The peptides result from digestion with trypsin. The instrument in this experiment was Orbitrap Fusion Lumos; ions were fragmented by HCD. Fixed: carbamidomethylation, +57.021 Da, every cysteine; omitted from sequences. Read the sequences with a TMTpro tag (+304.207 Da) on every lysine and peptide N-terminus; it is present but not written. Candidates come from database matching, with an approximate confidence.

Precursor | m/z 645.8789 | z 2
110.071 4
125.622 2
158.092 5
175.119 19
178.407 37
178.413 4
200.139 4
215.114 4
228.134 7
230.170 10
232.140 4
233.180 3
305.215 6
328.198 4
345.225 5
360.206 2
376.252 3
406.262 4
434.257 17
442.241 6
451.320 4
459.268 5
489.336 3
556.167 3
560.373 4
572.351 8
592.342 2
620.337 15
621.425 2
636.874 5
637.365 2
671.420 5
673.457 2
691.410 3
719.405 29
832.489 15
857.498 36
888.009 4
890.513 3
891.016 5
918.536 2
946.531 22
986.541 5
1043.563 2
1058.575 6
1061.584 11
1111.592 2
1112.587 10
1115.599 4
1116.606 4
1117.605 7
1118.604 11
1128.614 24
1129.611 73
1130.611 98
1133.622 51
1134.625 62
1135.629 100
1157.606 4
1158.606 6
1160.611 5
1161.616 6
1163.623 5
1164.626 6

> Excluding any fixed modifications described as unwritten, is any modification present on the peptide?
No, nothing to report.

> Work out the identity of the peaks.
m/z 158.092: y1-17
m/z 175.119: y1
m/z 215.114: y2-17
m/z 232.140: y2
m/z 305.215: tag ion
m/z 328.198: y3-17
m/z 345.225: y3
m/z 406.262: a1
m/z 434.257: b1
m/z 442.241: y4-17
m/z 459.268: y4
m/z 572.351: y5
m/z 592.342: a2
m/z 620.337: b2
m/z 636.874: p-18^2+
m/z 637.365: p-17^2+
m/z 671.420: y6
m/z 691.410: a3
m/z 719.405: b3
m/z 832.489: b4
m/z 857.498: y7
m/z 918.536: a5
m/z 946.531: b5

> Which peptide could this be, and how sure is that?
EWVLNIGR (confidence 0.99)

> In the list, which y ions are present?
y1, y2, y3, y4, y5, y6 and y7.

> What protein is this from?
THAP domain-containing protein 3 (THAP3, Q8WTV1), residues 36 to 43.

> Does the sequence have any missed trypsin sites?
No, none.

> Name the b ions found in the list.
b1, b2, b3, b4 and b5.